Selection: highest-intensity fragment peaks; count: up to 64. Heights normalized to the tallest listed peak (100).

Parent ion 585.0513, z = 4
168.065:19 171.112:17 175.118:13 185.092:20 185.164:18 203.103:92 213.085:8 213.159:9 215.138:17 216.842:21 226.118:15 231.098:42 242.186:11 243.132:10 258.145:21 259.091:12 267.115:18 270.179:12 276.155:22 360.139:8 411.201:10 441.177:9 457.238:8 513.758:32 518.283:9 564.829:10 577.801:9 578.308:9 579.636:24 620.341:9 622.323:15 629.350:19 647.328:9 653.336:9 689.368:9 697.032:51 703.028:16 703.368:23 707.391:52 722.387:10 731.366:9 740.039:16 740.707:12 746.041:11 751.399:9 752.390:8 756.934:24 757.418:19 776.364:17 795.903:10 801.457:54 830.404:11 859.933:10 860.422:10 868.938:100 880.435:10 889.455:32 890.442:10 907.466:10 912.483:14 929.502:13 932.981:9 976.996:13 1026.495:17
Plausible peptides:
* TEELKPQVEEKHLEELEEK, very strong, 99%
Mods: none; Elemental formula: C101H165N25O38; Bonds covered: 13 of 18; Protein: Ras GTPase-activating protein-binding protein 2 (G3bp2, P97379); Position in protein: 206-224; Organism: Mus musculus; Order not shown by the fragments: P6-E10, E18-K19
Assignments:
ion	m/z
y2	276.155
y3²⁺	203.103
y4	518.283
y5	647.328
y6	776.364
y7	889.455
y8	1026.495
y8²⁺	513.758
y9²⁺	577.801
y14²⁺	868.938
y14³⁺	579.636
y15²⁺	932.981
y15³⁺	622.323
y17³⁺	703.028
y18³⁺	746.041
b2	231.098
b3	360.139
y2-H2O	258.145
y14-H2O²⁺	859.933
y14-NH3²⁺	860.422
b2-H2O	213.085
EL-CO internal	215.138
PQ internal	226.118
LK internal	242.186
EL internal	243.132
EE internal	259.091
y9²⁺ isotope	578.308
y17³⁺ isotope	703.368

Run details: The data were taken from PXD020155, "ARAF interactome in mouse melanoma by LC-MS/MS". The biological material was derived from Mus musculus. Conditions of this sample: strain: NRAS-mutated mouse melanoma cells; material: cultured melanoma cells; medium: HAM F-12 with 10% fetal bovine serum; extract: anti-ARAF immunoprecipitation, on-bead tryptic digest. The proteins underwent trypsin digestion. Instrument and fragmentation method: Q Exactive HF-X, HCD.